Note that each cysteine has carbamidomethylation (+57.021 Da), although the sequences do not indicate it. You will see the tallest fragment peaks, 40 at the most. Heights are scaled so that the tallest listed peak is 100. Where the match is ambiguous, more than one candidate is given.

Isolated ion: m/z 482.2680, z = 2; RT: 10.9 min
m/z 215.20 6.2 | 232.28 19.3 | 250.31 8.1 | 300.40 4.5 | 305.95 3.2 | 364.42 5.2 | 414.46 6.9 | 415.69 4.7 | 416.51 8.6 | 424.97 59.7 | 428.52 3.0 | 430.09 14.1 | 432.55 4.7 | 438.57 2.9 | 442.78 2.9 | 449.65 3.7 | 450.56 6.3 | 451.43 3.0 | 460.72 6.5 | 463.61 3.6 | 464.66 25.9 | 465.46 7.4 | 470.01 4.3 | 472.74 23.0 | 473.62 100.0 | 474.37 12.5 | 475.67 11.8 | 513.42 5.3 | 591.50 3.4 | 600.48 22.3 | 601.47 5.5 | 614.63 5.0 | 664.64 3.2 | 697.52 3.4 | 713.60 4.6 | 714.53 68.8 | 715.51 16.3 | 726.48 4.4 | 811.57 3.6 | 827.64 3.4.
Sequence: DK[Label:13C(6)]NSVNFK[Label:13C(6)] (99%)
PTMs: a heavy SILAC label on K2 and a heavy SILAC label on K8
Elemental formula: C29[13C]12H66N12O14
Monoisotopic mass: 962.5224 Da
Precursor error: -1.0 ppm
Share of listed intensity explained: 64%
Bonds covered: 7 of 7
From protein: X-ray repair cross-complementing protein 6 (XRCC6, P12956)
Observed mass: 962.521 Da
Fragment assignments: 473.62 [precursor-H2O^2] | 714.53 [y6] | 424.97 [y7^2] | 600.48 [y5] | 232.28 [b2-H2O] | 715.51 [y6 isotope] | 250.31 [b2] | 414.46 [y3] | 601.47 [y5 isotope] | 513.42 [y4] | 364.42 [b3] | 300.40 [y2] | 811.57 [b7] | 697.52 [y6-NH3]

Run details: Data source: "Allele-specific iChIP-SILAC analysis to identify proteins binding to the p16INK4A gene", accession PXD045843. The sample was taken from Homo sapiens. Enzymatic digestion was performed using trypsin. Fragmentation: CID; instrument: LTQ Orbitrap Velos. Expect fragment mass errors of up to 0.5 m/z.